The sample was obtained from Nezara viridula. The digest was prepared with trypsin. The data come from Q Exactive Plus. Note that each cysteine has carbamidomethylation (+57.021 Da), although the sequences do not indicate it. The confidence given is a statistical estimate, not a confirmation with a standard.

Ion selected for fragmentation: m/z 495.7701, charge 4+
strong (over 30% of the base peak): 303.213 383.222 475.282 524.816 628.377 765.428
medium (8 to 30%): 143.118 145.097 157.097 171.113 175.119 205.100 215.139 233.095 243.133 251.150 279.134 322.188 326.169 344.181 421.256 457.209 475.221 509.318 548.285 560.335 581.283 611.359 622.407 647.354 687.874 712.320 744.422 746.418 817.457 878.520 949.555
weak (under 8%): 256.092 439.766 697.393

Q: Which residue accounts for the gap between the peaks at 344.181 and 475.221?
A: The two peaks differ by 131.040; this matches methionine (M), residue mass 131.040.

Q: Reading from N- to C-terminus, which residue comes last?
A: Arginine, i.e. R.

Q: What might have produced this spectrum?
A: IETMLGDTAVAIHPLDKR
Certainty: almost certain, 99%

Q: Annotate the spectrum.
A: 303.213 is y2 | 628.377 is y5 | 524.816 is y9²⁺ | 765.428 is y6 | 475.282 is y8²⁺ | 383.222 is y6²⁺ | 175.119 is y1 | 215.139 is a2 | 243.133 is b2 | 344.181 is b3 | 560.335 is y10²⁺ | 687.874 is y13-H2O²⁺ | 205.100 is internal-TM-CO | 949.555 is y8 | 326.169 is b3-H2O | 322.188 is internal-AIH | 744.422 is y14-H2O²⁺ | 421.256 is internal-VAIH | 233.095 is internal-TM | 475.221 is b4 | 251.150 is internal-IH | 171.113 is internal-LG | 878.520 is y7 | 143.118 is internal-LG-CO | 457.209 is b4-H2O | 439.766 is y7²⁺

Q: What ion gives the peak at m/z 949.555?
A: m/z 949.555 is y8: the last 8 residues (AIHPLDKR), charge 1+.

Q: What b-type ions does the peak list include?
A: b2, b3 and b4.